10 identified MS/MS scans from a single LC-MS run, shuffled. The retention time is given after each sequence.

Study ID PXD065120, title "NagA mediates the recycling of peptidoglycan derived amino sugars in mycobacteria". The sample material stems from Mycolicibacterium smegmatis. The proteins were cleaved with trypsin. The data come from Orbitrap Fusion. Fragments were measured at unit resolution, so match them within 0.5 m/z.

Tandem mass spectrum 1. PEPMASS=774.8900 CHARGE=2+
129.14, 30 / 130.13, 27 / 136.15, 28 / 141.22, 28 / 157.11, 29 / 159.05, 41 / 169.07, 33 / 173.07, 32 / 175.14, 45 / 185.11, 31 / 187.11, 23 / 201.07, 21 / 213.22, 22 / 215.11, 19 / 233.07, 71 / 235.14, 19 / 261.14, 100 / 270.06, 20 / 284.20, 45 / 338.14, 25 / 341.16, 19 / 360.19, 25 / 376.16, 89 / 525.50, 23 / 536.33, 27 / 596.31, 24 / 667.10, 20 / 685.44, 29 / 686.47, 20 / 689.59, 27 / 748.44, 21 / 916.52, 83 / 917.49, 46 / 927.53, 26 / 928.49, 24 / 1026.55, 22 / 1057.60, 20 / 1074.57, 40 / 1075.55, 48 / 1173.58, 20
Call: M(+15.99)LDVGTPAPDFTLR
Posterior probability: 99%
What each peak is: 261.14 b2, 376.16 b3, 916.52 y8, 233.07 a2, 917.49 y8 isotope, 175.14 y1, 1074.57 y10, 157.11 y1-H2O, 536.33 y4, 748.44 y6, 1173.58 y11, 1057.60 y10-NH3
tR = 76.1 min

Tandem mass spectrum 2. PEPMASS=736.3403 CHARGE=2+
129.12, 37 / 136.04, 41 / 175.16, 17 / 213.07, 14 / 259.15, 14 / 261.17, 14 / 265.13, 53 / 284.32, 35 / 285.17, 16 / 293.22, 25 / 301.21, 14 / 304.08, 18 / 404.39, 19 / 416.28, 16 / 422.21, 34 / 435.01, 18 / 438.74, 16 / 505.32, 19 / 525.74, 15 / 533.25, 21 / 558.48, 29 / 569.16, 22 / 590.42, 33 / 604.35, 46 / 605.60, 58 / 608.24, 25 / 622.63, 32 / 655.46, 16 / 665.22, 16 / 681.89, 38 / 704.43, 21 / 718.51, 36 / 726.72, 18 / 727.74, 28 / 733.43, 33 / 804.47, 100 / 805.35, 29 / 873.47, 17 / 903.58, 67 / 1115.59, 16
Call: YEEM(+15.99)VAEAEKTR
Posterior probability: 99%
What each peak is: 804.47 y7, 903.58 y8, 265.13 a2, 604.35 y5, 422.21 b3, 590.42 y10++, 733.43 y6, 805.35 y7 isotope, 293.22 b2, 569.16 b4, 533.25 y4, 404.39 y3, 175.16 y1, 525.74 y9++, 259.15 y2-NH3
tR = 22.4 min

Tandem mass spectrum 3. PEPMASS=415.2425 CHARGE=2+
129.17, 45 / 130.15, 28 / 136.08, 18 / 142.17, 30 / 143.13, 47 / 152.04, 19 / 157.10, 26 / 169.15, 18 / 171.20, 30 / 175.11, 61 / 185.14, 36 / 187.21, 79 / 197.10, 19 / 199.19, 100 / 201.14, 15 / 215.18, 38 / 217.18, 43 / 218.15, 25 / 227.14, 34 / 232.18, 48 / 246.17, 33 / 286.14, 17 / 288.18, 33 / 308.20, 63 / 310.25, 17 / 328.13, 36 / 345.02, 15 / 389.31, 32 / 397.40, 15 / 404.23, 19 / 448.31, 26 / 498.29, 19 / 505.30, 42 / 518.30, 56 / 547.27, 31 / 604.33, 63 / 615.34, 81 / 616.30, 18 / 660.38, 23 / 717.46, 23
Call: ITPETLR
Posterior probability: 99%
What each peak is: 615.34 y5, 187.21 a2, 308.20 y5++, 175.11 y1, 518.30 y4, 215.18 b2, 288.18 y2, 389.31 y3, 157.10 y1-H2O, 197.10 b2-H2O, 616.30 y5 isotope
tR = 28.3 min

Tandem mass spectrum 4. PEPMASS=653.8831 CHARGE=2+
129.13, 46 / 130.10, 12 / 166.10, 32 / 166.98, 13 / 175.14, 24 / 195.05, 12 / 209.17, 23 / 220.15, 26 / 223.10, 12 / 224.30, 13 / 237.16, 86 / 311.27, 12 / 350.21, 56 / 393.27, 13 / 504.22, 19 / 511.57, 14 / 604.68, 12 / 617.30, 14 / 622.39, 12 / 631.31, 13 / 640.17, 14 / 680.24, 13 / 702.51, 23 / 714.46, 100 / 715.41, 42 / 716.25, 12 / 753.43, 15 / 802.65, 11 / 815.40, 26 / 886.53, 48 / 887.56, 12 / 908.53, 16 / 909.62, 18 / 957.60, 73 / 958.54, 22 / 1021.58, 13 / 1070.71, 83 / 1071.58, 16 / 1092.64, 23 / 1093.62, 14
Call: VHIAALAVGTAQR
Posterior probability: 99%
What each peak is: 237.16 b2, 1070.71 y11, 957.60 y10, 350.21 b3, 886.53 y9, 220.15 b2-NH3, 815.40 y8, 175.14 y1, 702.51 y7, 209.17 a2, 958.54 y10 isotope, 1071.58 y11 isotope, 631.31 y6, 393.27 a4, 887.56 y9 isotope
tR = 37.6 min

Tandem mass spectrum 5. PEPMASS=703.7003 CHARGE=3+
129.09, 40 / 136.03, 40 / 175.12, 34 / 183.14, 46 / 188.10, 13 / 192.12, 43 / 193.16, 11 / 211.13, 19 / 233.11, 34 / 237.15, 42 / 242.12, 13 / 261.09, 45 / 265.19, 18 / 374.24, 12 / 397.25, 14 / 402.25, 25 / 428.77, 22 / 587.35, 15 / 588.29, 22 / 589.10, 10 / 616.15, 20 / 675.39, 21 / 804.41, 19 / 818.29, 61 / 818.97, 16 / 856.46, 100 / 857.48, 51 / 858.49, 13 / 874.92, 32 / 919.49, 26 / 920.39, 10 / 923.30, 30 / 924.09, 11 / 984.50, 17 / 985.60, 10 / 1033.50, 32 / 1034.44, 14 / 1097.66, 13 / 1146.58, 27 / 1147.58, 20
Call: YTPLGESTYLKPGDEAIVR
Posterior probability: 99%
What each peak is: 856.46 y8, 818.29 y15++, 857.48 y8 isotope, 237.15 a2, 136.03 imm Y, 175.12 y1, 874.92 y16++, 923.30 y17++, 428.77 y8++, 265.19 b2, 984.50 y9, 587.35 y5, 1097.66 y10, 985.60 y9 isotope
tR = 61.2 min

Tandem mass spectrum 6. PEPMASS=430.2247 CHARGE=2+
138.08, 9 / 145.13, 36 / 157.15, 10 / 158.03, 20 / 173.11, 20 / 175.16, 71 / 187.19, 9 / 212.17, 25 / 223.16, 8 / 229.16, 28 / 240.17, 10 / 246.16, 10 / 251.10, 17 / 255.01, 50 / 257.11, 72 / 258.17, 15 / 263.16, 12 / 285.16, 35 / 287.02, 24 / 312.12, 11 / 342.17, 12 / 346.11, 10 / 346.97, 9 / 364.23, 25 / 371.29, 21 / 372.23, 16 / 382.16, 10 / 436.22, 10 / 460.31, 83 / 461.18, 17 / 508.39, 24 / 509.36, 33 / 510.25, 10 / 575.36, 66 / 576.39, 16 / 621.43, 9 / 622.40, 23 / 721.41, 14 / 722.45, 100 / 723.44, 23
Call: HFDTIAR
Posterior probability: 99%
What each peak is: 722.45 y6, 460.31 y4, 257.11 a2, 175.16 y1, 575.36 y5, 285.16 b2, 229.16 y2-NH3, 723.44 y6 isotope, 461.18 y4 isotope, 576.39 y5 isotope, 157.15 y1-H2O, 246.16 y2, 382.16 b3-H2O
tR = 23.1 min

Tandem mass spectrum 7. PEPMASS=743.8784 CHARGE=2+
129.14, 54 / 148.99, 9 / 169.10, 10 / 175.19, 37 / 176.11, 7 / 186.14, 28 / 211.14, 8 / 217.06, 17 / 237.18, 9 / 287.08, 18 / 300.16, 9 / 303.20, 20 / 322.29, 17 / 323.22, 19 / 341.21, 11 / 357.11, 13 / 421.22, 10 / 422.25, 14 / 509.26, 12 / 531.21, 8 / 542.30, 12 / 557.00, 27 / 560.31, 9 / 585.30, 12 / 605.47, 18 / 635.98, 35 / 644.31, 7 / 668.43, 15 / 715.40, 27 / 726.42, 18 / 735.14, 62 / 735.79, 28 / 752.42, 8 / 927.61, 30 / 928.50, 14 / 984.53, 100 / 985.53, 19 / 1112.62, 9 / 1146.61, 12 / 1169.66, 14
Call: SETGKGPDALVEQR
Posterior probability: 99%
What each peak is: 984.53 y9, 735.14 parent-H2O++, 175.19 y1, 635.98 y12++, 927.61 y8, 715.40 y6, 557.00 y10++, 303.20 y2, 985.53 y9 isotope, 217.06 b2, 422.25 b9++, 1169.66 y11, 928.50 y8 isotope, 357.11 b4-H2O, 542.30 b6-H2O, 585.30 y11++, 560.31 b6, 300.16 b3-H2O, 1112.62 y10, 531.21 y4, 644.31 y5
tR = 26.2 min

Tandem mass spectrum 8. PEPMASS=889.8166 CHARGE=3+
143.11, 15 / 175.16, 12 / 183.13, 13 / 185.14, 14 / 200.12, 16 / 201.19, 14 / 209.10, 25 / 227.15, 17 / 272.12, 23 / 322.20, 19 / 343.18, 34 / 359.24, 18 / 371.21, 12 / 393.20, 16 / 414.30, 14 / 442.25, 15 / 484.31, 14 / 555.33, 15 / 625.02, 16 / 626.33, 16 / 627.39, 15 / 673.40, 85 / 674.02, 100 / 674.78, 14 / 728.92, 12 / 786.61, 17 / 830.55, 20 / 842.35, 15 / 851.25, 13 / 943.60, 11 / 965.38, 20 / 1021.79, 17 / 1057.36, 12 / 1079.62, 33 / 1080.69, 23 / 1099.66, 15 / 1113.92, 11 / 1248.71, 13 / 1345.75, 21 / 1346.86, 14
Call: AAEAVLAILDEPEPPAHLVLGSDALR
Posterior probability: 99%
What each peak is: 673.40 y13++, 343.18 b4, 1079.62 b11-NH3, 272.12 b3, 1345.75 y13, 965.38 y18++, 830.55 y8, 359.24 y3, 786.61 y15++, 1021.79 y19++, 625.02 y12++, 626.33 b7, 143.11 b2, 442.25 b5, 555.33 b6, 414.30 a5, 484.31 b10++, 1346.86 y13 isotope, 851.25 y16++, 1248.71 y12, 175.16 y1, 728.92 y14-H2O++, 1057.36 y20++, 1113.92 y21++, 943.60 y9
tR = 102.9 min

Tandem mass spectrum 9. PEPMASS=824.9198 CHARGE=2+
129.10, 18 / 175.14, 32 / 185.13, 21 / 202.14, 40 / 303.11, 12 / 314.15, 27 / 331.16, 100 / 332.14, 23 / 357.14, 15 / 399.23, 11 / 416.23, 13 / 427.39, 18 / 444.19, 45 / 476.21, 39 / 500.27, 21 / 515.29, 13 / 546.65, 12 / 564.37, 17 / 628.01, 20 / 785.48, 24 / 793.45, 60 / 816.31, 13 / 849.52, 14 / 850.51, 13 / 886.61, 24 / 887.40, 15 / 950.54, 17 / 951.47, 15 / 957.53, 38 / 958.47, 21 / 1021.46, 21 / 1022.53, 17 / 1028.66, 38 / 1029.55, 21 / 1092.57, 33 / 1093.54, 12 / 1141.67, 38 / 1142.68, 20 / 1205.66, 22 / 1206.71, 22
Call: SNEILAATGIDKNM(+15.99)R
Posterior probability: 99%
What each peak is: 331.16 b3, 444.19 b4, 202.14 b2, 476.21 y8++, 1092.57 y10, 175.14 y1, 314.15 b3-NH3, 1205.66 y11, 1021.46 y9, 185.13 b2-NH3, 1022.53 y9 isotope, 564.37 y4, 950.54 y8, 849.52 y7, 416.23 a4, 303.11 a3, 1093.54 y10 isotope
tR = 39.7 min

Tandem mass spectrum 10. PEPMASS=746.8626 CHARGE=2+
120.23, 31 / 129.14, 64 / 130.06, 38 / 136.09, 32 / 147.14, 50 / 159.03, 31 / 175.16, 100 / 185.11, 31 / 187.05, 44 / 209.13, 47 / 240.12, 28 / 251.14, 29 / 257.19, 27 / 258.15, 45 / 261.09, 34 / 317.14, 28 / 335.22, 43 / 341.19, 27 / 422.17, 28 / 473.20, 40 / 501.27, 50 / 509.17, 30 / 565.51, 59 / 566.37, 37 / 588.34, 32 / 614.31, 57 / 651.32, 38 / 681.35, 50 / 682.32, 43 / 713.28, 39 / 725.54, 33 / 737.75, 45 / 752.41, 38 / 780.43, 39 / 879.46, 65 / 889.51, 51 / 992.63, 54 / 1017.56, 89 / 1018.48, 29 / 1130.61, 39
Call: GTGFLGAHADEVYR
Posterior probability: 99%
What each peak is: 175.16 y1, 1017.56 y9, 889.51 y7, 681.35 y5, 737.75 parent-H2O++, 335.22 a4, 1130.61 y10, 752.41 y6, 136.09 imm Y, 120.23 imm F, 159.03 b2, 1018.48 y9 isotope
tR = 42.8 min